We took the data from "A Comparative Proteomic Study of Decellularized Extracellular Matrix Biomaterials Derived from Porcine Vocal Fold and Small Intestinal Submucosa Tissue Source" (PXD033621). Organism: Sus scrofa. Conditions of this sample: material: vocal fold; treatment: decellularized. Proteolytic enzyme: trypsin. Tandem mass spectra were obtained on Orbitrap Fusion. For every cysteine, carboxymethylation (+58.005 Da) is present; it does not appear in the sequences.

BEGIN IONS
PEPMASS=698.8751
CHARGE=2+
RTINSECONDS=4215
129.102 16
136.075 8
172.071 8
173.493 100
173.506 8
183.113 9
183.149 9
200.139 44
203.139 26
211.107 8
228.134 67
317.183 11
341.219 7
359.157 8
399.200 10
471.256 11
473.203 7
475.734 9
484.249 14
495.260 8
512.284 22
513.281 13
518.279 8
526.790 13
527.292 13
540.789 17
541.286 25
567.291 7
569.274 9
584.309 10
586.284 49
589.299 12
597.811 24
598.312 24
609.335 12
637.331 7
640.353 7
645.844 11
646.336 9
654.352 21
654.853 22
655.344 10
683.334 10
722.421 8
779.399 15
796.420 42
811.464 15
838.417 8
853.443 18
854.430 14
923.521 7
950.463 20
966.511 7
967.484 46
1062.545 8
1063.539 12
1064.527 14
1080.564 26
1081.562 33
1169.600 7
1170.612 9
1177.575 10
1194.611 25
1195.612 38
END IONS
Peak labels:
ion	m/z
y2 +LA	203.139
y3 +N	317.183
y8	811.464
b2 +LN	228.134
b4 +KD	471.256
b5 +D	586.284
b6 +P	683.334
b7 +I	796.420
b8 +G	853.443
b9 +N	967.484
b9 2+	484.249
b10 +I	1080.564
b10 2+	540.789
b11 +N	1194.611
b11 2+	597.811
b12 2+ +L	654.352
y6-NH3	584.309
b2-NH3	211.107
b7-NH3	779.399
b9-NH3	950.463
b9-NH3 2+	475.734
b10-H2O	1062.545
b10-NH3	1063.539
b11-NH3	1177.575
b11-NH3 2+	589.299
b12-NH3 2+	645.844
a2	200.139
a6	655.344
GN internal	172.071
INL internal	341.219
KDD internal	359.157
GNIN internal	399.200
NKDD internal	473.203
PIGNIN internal	609.335
b11 2+ M+1	598.312
b12 2+ M+1	654.853
b10 M+1	1081.562
Peptide: LNKDDPIGNINLA
How sure: confident, 99%
Modifications: none
Calculated mass: 1395.7358 Da
Source protein: Actinin alpha 2 (ACTN2, A0A8D1QD64)
Protein positions: 203-215
Precursor neutral mass: 1395.736 Da
Specificity: one end was not made by the enzyme
Order taken from the database: L1-N2, K3-D4